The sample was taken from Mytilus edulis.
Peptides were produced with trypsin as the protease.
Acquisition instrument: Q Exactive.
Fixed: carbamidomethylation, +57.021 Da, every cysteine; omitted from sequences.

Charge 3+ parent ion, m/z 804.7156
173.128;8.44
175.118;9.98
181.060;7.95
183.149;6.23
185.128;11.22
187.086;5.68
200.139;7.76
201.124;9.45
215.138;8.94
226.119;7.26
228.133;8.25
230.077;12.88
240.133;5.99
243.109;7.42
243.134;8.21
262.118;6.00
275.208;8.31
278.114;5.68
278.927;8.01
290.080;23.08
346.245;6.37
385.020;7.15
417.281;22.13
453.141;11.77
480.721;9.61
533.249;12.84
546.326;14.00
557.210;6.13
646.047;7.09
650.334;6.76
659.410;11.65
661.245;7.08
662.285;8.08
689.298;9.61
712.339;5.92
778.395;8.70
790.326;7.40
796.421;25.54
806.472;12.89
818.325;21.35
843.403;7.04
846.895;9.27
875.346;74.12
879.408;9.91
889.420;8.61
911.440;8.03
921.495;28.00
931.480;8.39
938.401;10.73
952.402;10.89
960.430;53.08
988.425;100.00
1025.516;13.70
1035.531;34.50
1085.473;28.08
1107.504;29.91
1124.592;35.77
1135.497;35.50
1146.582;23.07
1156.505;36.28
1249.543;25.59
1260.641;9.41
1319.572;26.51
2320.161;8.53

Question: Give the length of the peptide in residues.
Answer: Residues: 20.

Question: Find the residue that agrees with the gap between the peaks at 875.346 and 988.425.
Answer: With a residue mass of 113.084, leucine or isoleucine (L/I) matches the gap of 113.079.

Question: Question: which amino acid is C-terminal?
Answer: Lysine (K).

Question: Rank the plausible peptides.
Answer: AWCRDEGIFNQNDFLEAAKK
Match probability: 99%

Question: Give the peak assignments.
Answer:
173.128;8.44 n/a
175.118;9.98 n/a
181.060;7.95 n/a
183.149;6.23 n/a
185.128;11.22 n/a
187.086;5.68 n/a
200.139;7.76 internal AK
201.124;9.45 n/a
215.138;8.94 internal LE-CO
226.119;7.26 n/a
228.133;8.25 n/a
230.077;12.88 internal ND
240.133;5.99 n/a
243.109;7.42 internal NQ
243.134;8.21 internal LE
262.118;6.00 internal FN
275.208;8.31 y2
278.114;5.68 n/a
278.927;8.01 n/a
290.080;23.08 n/a
346.245;6.37 y3
385.020;7.15 n/a
417.281;22.13 y4
453.141;11.77 n/a
480.721;9.61 n/a
533.249;12.84 n/a
546.326;14.00 y5
557.210;6.13 n/a
646.047;7.09 n/a
650.334;6.76 n/a
659.410;11.65 y6
661.245;7.08 n/a
662.285;8.08 n/a
689.298;9.61 b11^2
712.339;5.92 n/a
778.395;8.70 n/a
790.326;7.40 a6
796.421;25.54 n/a
806.472;12.89 y7
818.325;21.35 b6
843.403;7.04 n/a
846.895;9.27 n/a
875.346;74.12 b7
879.408;9.91 n/a
889.420;8.61 n/a
911.440;8.03 y16-NH3^2
921.495;28.00 y8
931.480;8.39 n/a
938.401;10.73 n/a
952.402;10.89 n/a
960.430;53.08 a8
988.425;100.00 b8
1025.516;13.70 n/a
1035.531;34.50 y9
1085.473;28.08 n/a
1107.504;29.91 a9
1124.592;35.77 n/a
1135.497;35.50 b9
1146.582;23.07 y10-NH3
1156.505;36.28 n/a
1249.543;25.59 b10
1260.641;9.41 n/a
1319.572;26.51 n/a
2320.161;8.53 n/a
Likely interfering peptide: CEYAFEFETPCR, 2+, precursor 804.83. Ions: y1 175.118, b2 290.080, b3 453.141, y4 533.249, y7 938.401, y8 1085.473, y9 1156.505, y10 1319.572